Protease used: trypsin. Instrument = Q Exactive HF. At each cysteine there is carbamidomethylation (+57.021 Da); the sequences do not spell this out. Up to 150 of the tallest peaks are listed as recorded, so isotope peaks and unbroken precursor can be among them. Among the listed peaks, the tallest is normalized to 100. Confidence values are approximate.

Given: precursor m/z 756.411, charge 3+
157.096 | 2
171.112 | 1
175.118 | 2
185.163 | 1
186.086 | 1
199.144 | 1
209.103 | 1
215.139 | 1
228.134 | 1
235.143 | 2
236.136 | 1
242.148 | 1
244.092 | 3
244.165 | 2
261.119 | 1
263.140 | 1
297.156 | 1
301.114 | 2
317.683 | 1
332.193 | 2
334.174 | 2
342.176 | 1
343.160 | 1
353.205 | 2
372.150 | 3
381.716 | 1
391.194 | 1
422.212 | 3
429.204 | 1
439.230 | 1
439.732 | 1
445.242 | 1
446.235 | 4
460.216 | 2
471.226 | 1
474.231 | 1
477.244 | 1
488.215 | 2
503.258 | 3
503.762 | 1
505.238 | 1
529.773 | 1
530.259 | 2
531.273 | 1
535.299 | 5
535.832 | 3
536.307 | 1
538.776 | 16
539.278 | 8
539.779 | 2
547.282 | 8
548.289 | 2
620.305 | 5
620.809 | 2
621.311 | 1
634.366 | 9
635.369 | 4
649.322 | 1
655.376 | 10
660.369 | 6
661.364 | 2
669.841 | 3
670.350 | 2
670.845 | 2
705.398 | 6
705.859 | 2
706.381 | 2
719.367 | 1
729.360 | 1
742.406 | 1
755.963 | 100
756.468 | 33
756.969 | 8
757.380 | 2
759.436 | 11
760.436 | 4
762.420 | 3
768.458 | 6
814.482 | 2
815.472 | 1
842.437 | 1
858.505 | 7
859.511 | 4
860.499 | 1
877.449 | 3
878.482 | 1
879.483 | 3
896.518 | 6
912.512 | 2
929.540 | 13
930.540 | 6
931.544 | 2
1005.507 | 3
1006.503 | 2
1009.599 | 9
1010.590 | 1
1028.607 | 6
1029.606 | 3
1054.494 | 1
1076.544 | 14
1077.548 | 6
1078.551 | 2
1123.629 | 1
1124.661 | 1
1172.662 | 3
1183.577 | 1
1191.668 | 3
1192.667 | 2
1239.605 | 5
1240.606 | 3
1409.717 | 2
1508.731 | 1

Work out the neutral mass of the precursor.
In daltons, 2266.211, from (m/z − 1.00728) × 3.

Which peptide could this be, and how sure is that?
HANVIVAGDQAYVAVVLTNGQK
Confidence: 0.99
Could also be: none

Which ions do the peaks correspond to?
m/z 332.193: y3
m/z 446.235: y4
m/z 547.282: y5
m/z 660.369: y6
m/z 759.436: y7
m/z 858.505: y8
m/z 929.540: y9
m/z 1028.607: y10
m/z 1191.668: y11
m/z 209.103: b2
m/z 422.212: b4
m/z 535.299: b5
m/z 634.366: b6
m/z 317.683: b6++
m/z 705.398: b7
m/z 353.205: b7++
m/z 762.420: b8
m/z 381.716: b8++
m/z 877.449: b9
m/z 439.230: b9++
m/z 1005.507: b10
m/z 503.258: b10++
m/z 1076.544: b11
m/z 538.776: b11++
m/z 1239.605: b12
m/z 620.305: b12++
m/z 669.841: b13++
m/z 1409.717: b14
m/z 429.204: y4-NH3
m/z 530.259: y5-NH3
m/z 742.406: y7-NH3
m/z 912.512: y9-NH3
m/z 529.773: b11-H2O++
m/z 171.112: int VA
m/z 186.086: int AN
m/z 199.144: int VV
m/z 215.139: int LT
m/z 228.134: int VAG
m/z 235.143: int YV-CO
m/z 244.092: int DQ
m/z 263.140: int YV
m/z 301.114: int GDQ
m/z 334.174: int AYV
m/z 343.160: int VAGD
m/z 372.150: int AGDQ
m/z 439.732: b9++ isotope
m/z 503.762: b10++ isotope
m/z 536.307: b5 isotope
m/z 539.278: b11++ isotope
m/z 539.779: b11++ 2nd isotope
m/z 548.289: y5 isotope
m/z 620.809: b12++ isotope
m/z 621.311: b12++ 2nd isotope
m/z 635.369: b6 isotope
m/z 760.436: y7 isotope
m/z 859.511: y8 isotope
m/z 930.540: y9 isotope
m/z 931.544: y9 2nd isotope
m/z 1006.503: b10 isotope
m/z 1029.606: y10 isotope
m/z 1077.548: b11 isotope
m/z 1078.551: b11 2nd isotope
m/z 1192.667: y11 isotope
m/z 1240.606: b12 isotope

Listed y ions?
y3, y4, y5, y6, y7, y8, y9, y10 and y11.

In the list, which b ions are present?
b2, b4, b5, b6, b7, b8, b9, b10, b11, b12, b13 and b14.

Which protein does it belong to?
Lipoprotein (BATR1942_02175, A0ABN3Z653), residues 104 to 125.

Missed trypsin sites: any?
Count: 0.